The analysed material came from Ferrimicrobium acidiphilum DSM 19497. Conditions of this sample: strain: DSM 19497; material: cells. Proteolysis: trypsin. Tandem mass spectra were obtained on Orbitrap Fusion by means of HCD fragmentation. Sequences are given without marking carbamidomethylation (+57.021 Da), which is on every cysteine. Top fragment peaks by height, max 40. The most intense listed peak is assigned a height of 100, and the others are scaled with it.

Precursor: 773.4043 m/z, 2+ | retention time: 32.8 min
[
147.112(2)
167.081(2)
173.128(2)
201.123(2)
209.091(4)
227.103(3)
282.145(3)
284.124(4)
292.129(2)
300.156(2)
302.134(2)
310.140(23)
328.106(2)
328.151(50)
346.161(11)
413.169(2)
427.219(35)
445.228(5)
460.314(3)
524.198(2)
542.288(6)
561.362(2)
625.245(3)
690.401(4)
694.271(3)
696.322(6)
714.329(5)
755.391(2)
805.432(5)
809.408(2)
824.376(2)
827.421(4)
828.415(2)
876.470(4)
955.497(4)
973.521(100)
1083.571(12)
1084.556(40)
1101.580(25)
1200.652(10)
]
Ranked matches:
* [+42.0106]-TTTVQPADETSLIK | 99%
Modifications: acetylation on the N-terminus
Formula: C66H112N16O26
Matched intensity: 81%
Backbone bonds with an ion: 9 of 13
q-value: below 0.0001
Protein: Fumarate reductase iron-sulfur subunit (sdhB, A0A0D8FTF3)
Residues: 2-15
Residues whose order the peaks leave open: T1-T3, S11-I13
Fragment matches: y1 at 147.112; y4 at 460.314; y5 at 561.362; y6 at 690.401; y7 at 805.432; y8 at 876.470; y9 at 973.521; y10 at 1101.580; y11 at 1200.652; b3 at 346.161; b4 at 445.228; y10-H2O at 1083.571; y10-NH3 at 1084.556; y10-H2O 2+ at 542.288; b2-H2O at 227.103; b3-H2O at 328.151; b4-H2O at 427.219; int(TV-CO) at 173.128; int(TV) at 201.123; int(PAD) at 284.124; int(PADE) at 413.169